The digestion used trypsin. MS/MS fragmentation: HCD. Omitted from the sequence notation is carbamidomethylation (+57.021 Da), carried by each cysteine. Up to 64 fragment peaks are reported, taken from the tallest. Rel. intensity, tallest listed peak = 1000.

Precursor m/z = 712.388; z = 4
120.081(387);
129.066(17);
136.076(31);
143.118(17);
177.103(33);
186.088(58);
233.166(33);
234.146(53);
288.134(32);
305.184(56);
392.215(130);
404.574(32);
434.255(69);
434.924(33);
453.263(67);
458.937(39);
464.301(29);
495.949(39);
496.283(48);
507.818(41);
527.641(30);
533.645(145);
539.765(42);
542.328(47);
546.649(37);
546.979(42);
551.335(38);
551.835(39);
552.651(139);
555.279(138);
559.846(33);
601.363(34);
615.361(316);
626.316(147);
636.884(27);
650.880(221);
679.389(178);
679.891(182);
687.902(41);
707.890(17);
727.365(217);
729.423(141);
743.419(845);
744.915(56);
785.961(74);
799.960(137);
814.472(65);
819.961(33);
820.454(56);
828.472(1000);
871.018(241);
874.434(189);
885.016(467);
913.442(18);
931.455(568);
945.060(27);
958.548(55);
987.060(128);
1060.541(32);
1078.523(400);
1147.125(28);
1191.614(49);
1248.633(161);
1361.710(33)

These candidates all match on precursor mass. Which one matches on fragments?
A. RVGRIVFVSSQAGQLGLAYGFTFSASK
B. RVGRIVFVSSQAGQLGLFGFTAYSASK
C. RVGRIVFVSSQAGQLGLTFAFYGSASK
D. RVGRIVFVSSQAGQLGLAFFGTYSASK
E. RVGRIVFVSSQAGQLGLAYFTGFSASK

RVGRIVFVSSQAGQLGLFGFTAYSASK, labeled B. In terms of matched b and y ions, the counts are 23 for A, 30 for B, 23 for C, 24 for D and 23 for E.

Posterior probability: 0.99
Peak labels: b16++ = 828.472; b14++ = 743.419; y9 = 931.455; b17++ = 885.016; y10 = 1078.523; F immonium = 120.081; b11++ = 615.361; b12++ = 650.880; y7 = 727.365; y8 = 874.434; b13++ isotope = 679.891; b13++ = 679.389; y12 = 1248.633; y6 = 626.316; b15+++ = 533.645; b16+++ = 552.651; y5 = 555.279; b15++ = 799.960; y4 = 392.215; b19++ = 987.060; b12+++ = 434.255; b13+++ = 453.263; int GQ = 186.088; y3 = 305.184; b18++ = 958.548; y2 = 234.146; y11 = 1191.614; b14+++ isotope = 496.283; b10-H2O++ = 542.328; y10++ = 539.765; b9++ = 507.818; b14+++ = 495.949; b10++ isotope = 551.835; b10++ = 551.335; b16-NH3++ = 819.961; y13 = 1361.710; Y immonium = 136.076; b8++ = 464.301; y9-H2O = 913.442; int AG = 129.066; parent-H2O++++ = 707.890